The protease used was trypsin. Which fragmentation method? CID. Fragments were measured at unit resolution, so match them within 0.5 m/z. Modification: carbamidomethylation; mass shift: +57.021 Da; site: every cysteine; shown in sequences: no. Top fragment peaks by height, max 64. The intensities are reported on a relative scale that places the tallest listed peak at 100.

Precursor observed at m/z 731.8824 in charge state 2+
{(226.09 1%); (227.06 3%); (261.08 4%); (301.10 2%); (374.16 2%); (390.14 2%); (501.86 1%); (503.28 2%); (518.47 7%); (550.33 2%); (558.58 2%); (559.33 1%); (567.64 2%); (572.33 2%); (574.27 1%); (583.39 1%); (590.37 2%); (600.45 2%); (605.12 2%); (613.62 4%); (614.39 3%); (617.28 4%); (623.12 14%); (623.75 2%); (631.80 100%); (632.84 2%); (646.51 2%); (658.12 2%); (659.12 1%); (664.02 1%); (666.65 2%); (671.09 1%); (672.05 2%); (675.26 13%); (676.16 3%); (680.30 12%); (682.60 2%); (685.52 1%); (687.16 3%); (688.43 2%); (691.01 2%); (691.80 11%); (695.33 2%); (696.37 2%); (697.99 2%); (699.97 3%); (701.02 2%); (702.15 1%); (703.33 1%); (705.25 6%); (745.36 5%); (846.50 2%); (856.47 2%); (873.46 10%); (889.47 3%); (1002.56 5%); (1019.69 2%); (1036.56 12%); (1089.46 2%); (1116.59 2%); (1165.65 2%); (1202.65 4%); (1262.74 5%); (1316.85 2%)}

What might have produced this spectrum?
LSPEYKQNEINK (0.99)

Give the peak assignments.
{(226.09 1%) ?; (227.06 3%) ?; (261.08 4%) y2; (301.10 2%) ?; (374.16 2%) y3; (390.14 2%) ?; (501.86 1%) ?; (503.28 2%) ?; (518.47 7%) ?; (550.33 2%) ?; (558.58 2%) ?; (559.33 1%) ?; (567.64 2%) ?; (572.33 2%) ?; (574.27 1%) ?; (583.39 1%) ?; (590.37 2%) ?; (600.45 2%) ?; (605.12 2%) ?; (613.62 4%) ?; (614.39 3%) ?; (617.28 4%) y5; (623.12 14%) y10-H2O++; (623.75 2%) ?; (631.80 100%) y10++; (632.84 2%) ?; (646.51 2%) ?; (658.12 2%) ?; (659.12 1%) ?; (664.02 1%) ?; (666.65 2%) ?; (671.09 1%) ?; (672.05 2%) ?; (675.26 13%) y11++; (676.16 3%) ?; (680.30 12%) ?; (682.60 2%) ?; (685.52 1%) ?; (687.16 3%) ?; (688.43 2%) ?; (691.01 2%) ?; (691.80 11%) ?; (695.33 2%) ?; (696.37 2%) ?; (697.99 2%) ?; (699.97 3%) ?; (701.02 2%) ?; (702.15 1%) ?; (703.33 1%) ?; (705.25 6%) ?; (745.36 5%) y6; (846.50 2%) ?; (856.47 2%) ?; (873.46 10%) y7; (889.47 3%) ?; (1002.56 5%) ?; (1019.69 2%) ?; (1036.56 12%) y8; (1089.46 2%) b9; (1116.59 2%) ?; (1165.65 2%) y9; (1202.65 4%) b10; (1262.74 5%) y10; (1316.85 2%) ?}

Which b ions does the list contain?
b9 and b10.

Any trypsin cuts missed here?
Cleavage was missed after K6, for a total of 1.